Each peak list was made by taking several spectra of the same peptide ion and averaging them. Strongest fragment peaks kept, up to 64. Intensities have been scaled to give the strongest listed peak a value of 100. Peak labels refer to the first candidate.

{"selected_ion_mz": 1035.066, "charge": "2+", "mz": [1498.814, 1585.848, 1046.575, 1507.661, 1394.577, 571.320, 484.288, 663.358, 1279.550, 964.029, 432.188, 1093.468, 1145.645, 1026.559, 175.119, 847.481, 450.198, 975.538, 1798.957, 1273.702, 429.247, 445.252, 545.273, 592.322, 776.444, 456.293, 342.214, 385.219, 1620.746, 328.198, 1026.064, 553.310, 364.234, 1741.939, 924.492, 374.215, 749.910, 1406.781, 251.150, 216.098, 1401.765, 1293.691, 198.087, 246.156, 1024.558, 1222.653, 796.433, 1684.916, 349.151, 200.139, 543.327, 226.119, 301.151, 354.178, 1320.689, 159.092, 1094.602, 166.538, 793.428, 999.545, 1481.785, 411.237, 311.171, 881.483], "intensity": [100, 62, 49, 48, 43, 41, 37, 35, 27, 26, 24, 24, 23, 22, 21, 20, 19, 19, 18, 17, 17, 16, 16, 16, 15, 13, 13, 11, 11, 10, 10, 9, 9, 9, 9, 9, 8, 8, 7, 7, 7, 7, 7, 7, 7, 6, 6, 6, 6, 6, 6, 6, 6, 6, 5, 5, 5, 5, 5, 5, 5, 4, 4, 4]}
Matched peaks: y1 = 175.119, int. AK = 200.139, int. PQ = 226.119, y2 = 246.156, int. GGVS = 301.151, b4-NH3 = 311.171, b4 = 328.198, int. KGGV = 342.214, int. PQQ = 354.178, y3 = 374.215, b5 = 385.219, y4 = 445.252, a6 = 456.293, b6 = 484.288, a7 = 543.327, b7-H2O = 553.310, b7 = 571.320, y5 = 592.322, y6 = 663.358, y14^2 = 749.910, y7 = 776.444, y15^2 = 793.428, b9 = 796.433, y8 = 847.481, b10 = 924.492, y19^2 = 964.029, y9 = 975.538, y20^2 = 999.545, parent-H2O^2 = 1026.064, parent-NH3^2 = 1026.559, y10 = 1046.575, b12 = 1094.602, y11 = 1145.645, b13 = 1222.653, y12 = 1273.702, b14 = 1293.691, y13 = 1401.765, b15 = 1406.781, y14-NH3 = 1481.785, y14 = 1498.814, y15 = 1585.848, y16 = 1684.916, y17 = 1741.939, y18 = 1798.957
Sequence: AAKGGVSPQQVAQAIAFAQAR (99%)
PTMs: none
Formula: C90H149N29O27
Monoisotopic mass: 2068.1178 Da
Bonds covered: 20 of 20
Source protein: Argininosuccinate lyase (argH, P11447)
Location: 435-455
Organism: Escherichia coli

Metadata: Species of origin: Escherichia coli. The experiment used HCD for fragmentation.